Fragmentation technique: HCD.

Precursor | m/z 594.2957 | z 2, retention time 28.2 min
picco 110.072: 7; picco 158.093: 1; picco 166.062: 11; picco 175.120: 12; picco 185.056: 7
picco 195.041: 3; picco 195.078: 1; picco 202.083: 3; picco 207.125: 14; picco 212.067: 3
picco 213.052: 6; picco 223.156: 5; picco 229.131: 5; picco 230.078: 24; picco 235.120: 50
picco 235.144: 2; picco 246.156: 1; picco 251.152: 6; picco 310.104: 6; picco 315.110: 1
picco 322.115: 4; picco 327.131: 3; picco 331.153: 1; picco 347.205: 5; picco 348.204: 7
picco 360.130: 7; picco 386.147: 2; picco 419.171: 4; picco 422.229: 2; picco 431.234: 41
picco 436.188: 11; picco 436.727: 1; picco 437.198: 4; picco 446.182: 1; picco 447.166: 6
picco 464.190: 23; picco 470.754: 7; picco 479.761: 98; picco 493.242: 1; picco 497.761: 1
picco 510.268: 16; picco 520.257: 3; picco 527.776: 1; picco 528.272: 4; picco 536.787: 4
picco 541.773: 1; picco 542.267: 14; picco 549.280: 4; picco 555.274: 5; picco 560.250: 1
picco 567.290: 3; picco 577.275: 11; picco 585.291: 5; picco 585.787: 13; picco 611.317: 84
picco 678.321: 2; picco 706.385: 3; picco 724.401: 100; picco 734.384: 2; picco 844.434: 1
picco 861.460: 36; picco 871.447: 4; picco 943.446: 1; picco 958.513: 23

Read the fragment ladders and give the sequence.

The precursor at m/z 594.2957 with charge 2+ has a neutral mass of 1186.577 Da.

Reading from the C-terminal end, the y series starts at water plus a proton (19.018):
y1 175.120: +156.102 = R
y2 246.156: +71.036 = A
y3 347.205: +101.049 = T
y4 510.268: +163.063 = Y
y5 611.317: +101.049 = T
y6 724.401: +113.084 = L/I
y7 861.460: +137.059 = H
y8 958.513: +97.053 = P
Taking the last y ion from MH+ leaves 229.07 = possibly D + N

Series: b; read from: N-terminus; start: a proton (1.007):
b2 230.078: +229.071 = possibly D + N
b3 327.131: +97.053 = P
b4 464.190: +137.059 = H
b5 577.275: +113.085 = L/I
b6 678.321: +101.046 = T

The steps fix (229.071 Da)PHLTYTAR, where a mass stands for residues that they leave open. Any L could be I.

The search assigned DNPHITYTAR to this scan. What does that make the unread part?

229.071 = DN (calculated 229.070)
Its calculated mass is 1186.573 Da, and the precursor gives 1186.577.

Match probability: 99%
Fragment annotation: 110.072 [imm(H)]; 158.093 [y1-NH3]; 175.120 [y1]; 202.083 [a2]; 207.125 [internal PH-CO]; 212.067 [b2-H2O]; 213.052 [b2-NH3]; 223.156 [internal HI-CO]; 229.131 [y2-NH3]; 230.078 [b2]; 235.120 [internal PH]; 246.156 [y2]; 251.152 [internal HI]; 310.104 [b3-NH3]; 327.131 [b3]; 331.153 [b6-NH3^2+]; 347.205 [y3]; 348.204 [internal PHI]; 422.229 [y7-H2O^2+]; 431.234 [y7^2+]; 446.182 [b4-H2O]; 447.166 [b4-NH3]; 464.190 [b4]; 470.754 [y8-H2O^2+]; 479.761 [y8^2+]; 493.242 [y4-NH3]; 510.268 [y4]; 527.776 [y9-H2O^2+]; 528.272 [y9-NH3^2+]; 536.787 [y9^2+]; 549.280 [a5]; 560.250 [b5-NH3]; 577.275 [b5]; 585.291 [precursor-H2O^2+]; 585.787 [precursor-NH3^2+]; 611.317 [y5]; 678.321 [b6]; 706.385 [y6-H2O]; 724.401 [y6]; 844.434 [y7-NH3]; 861.460 [y7]; 958.513 [y8]